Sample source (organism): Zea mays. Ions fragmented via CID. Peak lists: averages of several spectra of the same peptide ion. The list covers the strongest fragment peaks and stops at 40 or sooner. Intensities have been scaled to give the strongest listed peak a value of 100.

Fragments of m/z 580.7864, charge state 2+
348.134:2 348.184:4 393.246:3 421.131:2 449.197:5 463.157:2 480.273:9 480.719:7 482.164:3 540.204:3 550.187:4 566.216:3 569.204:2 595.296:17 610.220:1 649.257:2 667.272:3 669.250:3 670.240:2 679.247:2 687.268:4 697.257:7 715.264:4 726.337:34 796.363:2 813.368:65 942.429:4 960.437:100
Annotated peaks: y3 +FVK at 393.246; y4 +S at 480.273; y5 +D at 595.296; y6 +M at 726.337; y7 +S at 813.368; y8 +F at 960.437; y8(2+) at 480.719; b3 +SIF at 348.184; y8-H2O at 942.429; internal SMDS at 421.131; internal DSFV at 449.197
Likeliest peptide: SIFSMDSFVK (confident)
Calculated mass: 1159.5583 Da; Cleavages seen: 6 of 9; Order not fixed by the main ion series: S1-I2, F8-K10